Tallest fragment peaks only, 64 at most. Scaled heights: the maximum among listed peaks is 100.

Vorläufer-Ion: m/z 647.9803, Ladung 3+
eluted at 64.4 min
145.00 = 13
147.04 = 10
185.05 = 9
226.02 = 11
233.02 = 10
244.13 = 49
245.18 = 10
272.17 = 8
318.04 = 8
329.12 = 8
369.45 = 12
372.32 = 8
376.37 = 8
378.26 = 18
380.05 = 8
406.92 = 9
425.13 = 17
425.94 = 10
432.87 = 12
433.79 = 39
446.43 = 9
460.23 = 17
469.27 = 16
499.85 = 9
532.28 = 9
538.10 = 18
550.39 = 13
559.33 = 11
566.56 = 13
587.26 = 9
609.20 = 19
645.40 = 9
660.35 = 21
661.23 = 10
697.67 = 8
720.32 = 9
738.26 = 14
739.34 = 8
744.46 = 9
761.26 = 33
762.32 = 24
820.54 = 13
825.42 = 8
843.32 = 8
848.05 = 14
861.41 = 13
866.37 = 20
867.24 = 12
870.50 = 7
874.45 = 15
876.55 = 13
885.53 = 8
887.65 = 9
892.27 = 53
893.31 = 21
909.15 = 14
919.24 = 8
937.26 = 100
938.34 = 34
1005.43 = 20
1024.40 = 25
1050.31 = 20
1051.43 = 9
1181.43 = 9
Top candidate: DN(deam)GHIAEQAIMTTDTVPK (prob. 0.95)
PTMs: deamidation on N2
Precursor mass error: +2.1 ppm
From protein: Arginine biosynthesis bifunctional protein ArgJ (argJ, D6GTX8)
Position in protein: 145-162
Neutral mass: 1940.919 Da
Order not fixed by the main ion series: D1-H4, D14-V16
Matched peaks: 147.04 is y1 | 226.02 is y2-H2O | 244.13 is y2 | 372.32 is y7-H2O^2 | 425.13 is b4 | 433.79 is b8^2 | 460.23 is b9-H2O^2 | 469.27 is b9^2 | 538.10 is b5 | 559.33 is y5 | 609.20 is b6 | 660.35 is y6 | 661.23 is y6 13C | 738.26 is b7 | 739.34 is b7 13C | 761.26 is y7 | 866.37 is b8 | 867.24 is b8 13C | 874.45 is y8-H2O | 892.27 is y8 | 893.31 is y8 13C | 937.26 is b9 | 938.34 is b9 13C | 1005.43 is y9 | 1050.31 is b10 | 1051.43 is b10 13C | 1181.43 is b11

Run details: The sample was prepared from Filifactor alocis. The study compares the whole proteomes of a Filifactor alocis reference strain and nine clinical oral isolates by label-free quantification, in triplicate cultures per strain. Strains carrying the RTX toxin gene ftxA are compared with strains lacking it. The sample: material: cells; medium: fastidious anaerobe agar; time: 3 days; extract: tryptic digest (PreOmics iST). Peptides were produced with trypsin as the protease. Note that the data were acquired on Orbitrap Fusion with HCD fragmentation. MS2 resolution: low (0.5 m/z tolerance).